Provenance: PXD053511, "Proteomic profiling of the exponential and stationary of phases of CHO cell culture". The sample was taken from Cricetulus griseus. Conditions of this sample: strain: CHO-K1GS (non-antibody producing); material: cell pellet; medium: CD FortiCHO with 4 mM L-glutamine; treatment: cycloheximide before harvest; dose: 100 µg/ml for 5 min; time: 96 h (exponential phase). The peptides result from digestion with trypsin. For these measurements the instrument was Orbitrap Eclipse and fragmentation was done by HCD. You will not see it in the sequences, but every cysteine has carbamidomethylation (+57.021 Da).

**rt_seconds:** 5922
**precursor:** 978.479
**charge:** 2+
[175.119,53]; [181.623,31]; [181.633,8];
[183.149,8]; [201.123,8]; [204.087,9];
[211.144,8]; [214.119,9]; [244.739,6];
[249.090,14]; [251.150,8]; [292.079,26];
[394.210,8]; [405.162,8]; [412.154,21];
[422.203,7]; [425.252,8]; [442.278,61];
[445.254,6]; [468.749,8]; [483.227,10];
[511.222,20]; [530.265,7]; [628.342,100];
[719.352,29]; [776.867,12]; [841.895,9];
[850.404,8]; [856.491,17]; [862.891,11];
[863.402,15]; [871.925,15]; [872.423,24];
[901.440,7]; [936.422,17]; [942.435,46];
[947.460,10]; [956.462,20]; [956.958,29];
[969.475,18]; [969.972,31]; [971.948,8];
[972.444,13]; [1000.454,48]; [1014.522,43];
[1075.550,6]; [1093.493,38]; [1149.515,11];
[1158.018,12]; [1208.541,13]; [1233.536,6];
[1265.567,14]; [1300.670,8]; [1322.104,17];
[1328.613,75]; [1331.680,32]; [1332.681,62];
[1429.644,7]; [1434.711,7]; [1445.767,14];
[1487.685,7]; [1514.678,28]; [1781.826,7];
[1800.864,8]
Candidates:
- VNPTVFFDISADGEPLGR and a sodium ion in place of a proton (+21.982 Da), position not fixed by the fragments: tentative
Observed mass: 1954.943 Da
Peak identities:
628.342,y6
1328.613,b12
442.278,y4
175.119,y1
942.435,b8
1014.522,y10
969.972,precursor-NH3²⁺
1514.678,b14
872.423,y16²⁺+i
969.475,precursor-H2O²⁺
863.402,y16-NH3²⁺
871.925,y16²⁺
214.119,b2
183.149,internal-PL-CO
425.252,y4-NH3
394.210,b4-H2O
201.123,internal-TV
211.144,internal-PL
901.440,y9
1781.826,b17